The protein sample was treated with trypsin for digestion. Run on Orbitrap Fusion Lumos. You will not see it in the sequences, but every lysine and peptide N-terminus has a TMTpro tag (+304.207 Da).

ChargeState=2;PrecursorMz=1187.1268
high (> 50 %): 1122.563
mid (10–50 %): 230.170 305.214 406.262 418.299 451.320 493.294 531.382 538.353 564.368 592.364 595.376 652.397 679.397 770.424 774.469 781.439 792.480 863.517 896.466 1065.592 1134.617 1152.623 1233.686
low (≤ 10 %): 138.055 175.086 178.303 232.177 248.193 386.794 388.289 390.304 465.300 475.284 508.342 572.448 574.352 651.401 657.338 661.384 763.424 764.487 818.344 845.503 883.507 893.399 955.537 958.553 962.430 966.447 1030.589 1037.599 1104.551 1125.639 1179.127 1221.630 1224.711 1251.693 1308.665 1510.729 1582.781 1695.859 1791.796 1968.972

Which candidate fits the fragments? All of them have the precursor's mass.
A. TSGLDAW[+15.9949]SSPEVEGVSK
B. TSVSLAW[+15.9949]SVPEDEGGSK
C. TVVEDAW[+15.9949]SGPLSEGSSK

Answer: B, TSVSLAW[+15.9949]SVPEDEGGSK. b and y ions matched: 4 for A, 19 for B and 3 for C.

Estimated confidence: 0.90
Ion assignments:
ion	m/z
intact tag	305.214
b1	406.262
y1	451.320
a2	465.300
b2-H2O	475.284
b2	493.294
y2	538.353
a3	564.368
b3-H2O	574.352
b3	592.364
y3	595.376
a4	651.401
y4	652.397
b4-H2O	661.384
b4	679.397
y5-H2O	763.424
a5	764.487
b5-H2O	774.469
y5	781.439
b5	792.480
b6-H2O	845.503
b6	863.517
y6	896.466
a7	1037.599
b7	1065.592
y8-H2O	1104.551
y8	1122.563
b8-H2O	1134.617
b8	1152.623
y9	1221.630
b9-H2O	1233.686
b9	1251.693
y10	1308.665
y11	1510.729